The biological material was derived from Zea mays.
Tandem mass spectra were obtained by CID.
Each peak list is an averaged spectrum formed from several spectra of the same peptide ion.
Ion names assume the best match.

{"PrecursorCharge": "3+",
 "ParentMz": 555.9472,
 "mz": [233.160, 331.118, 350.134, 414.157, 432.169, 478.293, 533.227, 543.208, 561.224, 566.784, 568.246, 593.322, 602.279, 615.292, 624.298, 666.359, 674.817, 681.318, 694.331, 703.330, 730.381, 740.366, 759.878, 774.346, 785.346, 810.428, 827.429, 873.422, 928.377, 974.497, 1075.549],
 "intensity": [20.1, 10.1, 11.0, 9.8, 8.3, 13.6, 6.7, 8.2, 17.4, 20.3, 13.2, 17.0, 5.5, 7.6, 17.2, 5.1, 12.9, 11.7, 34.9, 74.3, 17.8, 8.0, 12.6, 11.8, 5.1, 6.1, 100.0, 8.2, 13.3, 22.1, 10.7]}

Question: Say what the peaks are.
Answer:
* 478.293 = y4
* 593.322 = y5 +D
* 730.381 = y6 +H
* 827.429 = y7 +P
* 974.497 = y8 +F
* 1075.549 = y9 +T
* 566.784 = y10++ +G
* 624.298 = y11++ +D
* 674.817 = y12++ +T
* 703.330 = y13++ +G
* 759.878 = y14++ +I
* 615.292 = y11-H2O++
* 694.331 = y13-H2O++
* 233.160 = a2
* 331.118 = int GTDG
* 568.246 = int PHDFA
* 681.318 = int PHDFAL

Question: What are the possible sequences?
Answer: FIGTDGTFPHDFALK, firm

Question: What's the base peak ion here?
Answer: m/z 827.429 is y7: the last 7 residues (PHDFALK), charge 1+.